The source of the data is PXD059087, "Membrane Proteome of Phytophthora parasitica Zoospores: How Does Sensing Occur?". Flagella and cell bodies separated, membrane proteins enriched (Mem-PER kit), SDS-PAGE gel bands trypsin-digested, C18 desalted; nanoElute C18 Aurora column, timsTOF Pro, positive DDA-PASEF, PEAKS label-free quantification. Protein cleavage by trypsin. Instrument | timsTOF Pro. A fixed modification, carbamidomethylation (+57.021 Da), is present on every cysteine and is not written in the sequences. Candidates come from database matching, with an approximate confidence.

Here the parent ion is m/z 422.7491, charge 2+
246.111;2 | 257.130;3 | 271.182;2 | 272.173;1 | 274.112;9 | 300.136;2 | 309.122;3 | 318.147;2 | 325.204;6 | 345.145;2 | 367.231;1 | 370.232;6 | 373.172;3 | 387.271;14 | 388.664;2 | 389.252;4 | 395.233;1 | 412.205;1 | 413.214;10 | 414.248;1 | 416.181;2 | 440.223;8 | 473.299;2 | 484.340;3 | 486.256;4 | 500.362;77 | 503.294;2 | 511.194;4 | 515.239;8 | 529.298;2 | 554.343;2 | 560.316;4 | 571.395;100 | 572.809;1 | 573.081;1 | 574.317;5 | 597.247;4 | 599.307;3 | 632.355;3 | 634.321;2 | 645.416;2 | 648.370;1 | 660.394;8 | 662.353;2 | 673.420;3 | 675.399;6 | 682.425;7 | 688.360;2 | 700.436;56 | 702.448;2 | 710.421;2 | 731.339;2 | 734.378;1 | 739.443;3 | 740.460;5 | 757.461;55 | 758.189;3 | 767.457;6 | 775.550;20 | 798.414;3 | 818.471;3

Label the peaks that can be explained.
a(3) 246.111
b(4) 345.145
y(7)-H2O++ 370.232
y(3) 387.271
y(4) 500.362
y(5) 571.395
y(6)-H2O 682.425
y(6) 700.436
y(7)-H2O 739.443
y(7) 757.461

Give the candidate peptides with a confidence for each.
SGEALVIR
Estimated confidence: almost certain
Alternative assignments: none close

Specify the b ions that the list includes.
b4.

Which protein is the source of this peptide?
ABC transporter domain-containing protein (L914_08969, W2NBW0), residues 679 to 686 (not unique: other genes encoding it, 3).